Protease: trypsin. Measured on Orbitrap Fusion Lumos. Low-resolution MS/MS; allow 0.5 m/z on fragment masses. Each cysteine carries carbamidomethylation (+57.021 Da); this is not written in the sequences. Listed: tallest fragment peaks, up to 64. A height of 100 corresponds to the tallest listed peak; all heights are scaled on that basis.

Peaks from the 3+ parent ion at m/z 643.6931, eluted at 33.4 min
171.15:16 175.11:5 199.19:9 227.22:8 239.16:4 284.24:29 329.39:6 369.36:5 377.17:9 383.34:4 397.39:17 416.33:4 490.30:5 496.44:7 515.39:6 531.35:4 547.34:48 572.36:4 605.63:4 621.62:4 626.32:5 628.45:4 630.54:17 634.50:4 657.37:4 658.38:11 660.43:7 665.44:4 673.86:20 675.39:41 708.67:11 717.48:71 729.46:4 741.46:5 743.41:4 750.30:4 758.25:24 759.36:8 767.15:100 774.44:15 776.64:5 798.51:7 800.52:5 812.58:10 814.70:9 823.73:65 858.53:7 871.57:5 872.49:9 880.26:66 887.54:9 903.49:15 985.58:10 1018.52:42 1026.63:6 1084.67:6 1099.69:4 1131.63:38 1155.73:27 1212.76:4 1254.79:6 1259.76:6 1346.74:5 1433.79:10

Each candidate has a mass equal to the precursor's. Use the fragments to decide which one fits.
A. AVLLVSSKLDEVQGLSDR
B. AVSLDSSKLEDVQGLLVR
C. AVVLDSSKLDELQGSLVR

Best fit: A
The b and y ions that match come to 27 for A, 5 for B and 6 for C.

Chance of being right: 0.99
What each peak is: b(2) = 171.15, y(1) = 175.11, b(4)^2+ = 199.19, b(3) = 284.24, a(4) = 369.36, y(3) = 377.17, b(4) = 397.39, y(4) = 490.30, b(5) = 496.44, y(5) = 547.34, y(11)^2+ = 630.54, y(6)-18 = 657.37, y(6)-17 = 658.38, y(12)^2+ = 673.86, y(6) = 675.39, y(13)^2+ = 717.48, y(14)^2+ = 767.15, y(7) = 774.44, b(8) = 798.51, y(15)-18^2+ = 814.70, y(15)^2+ = 823.73, y(16)^2+ = 880.26, y(8) = 903.49, y(9) = 1018.52, b(10) = 1026.63, y(10) = 1131.63, b(11) = 1155.73, b(12) = 1254.79, y(11) = 1259.76, y(12) = 1346.74, y(13) = 1433.79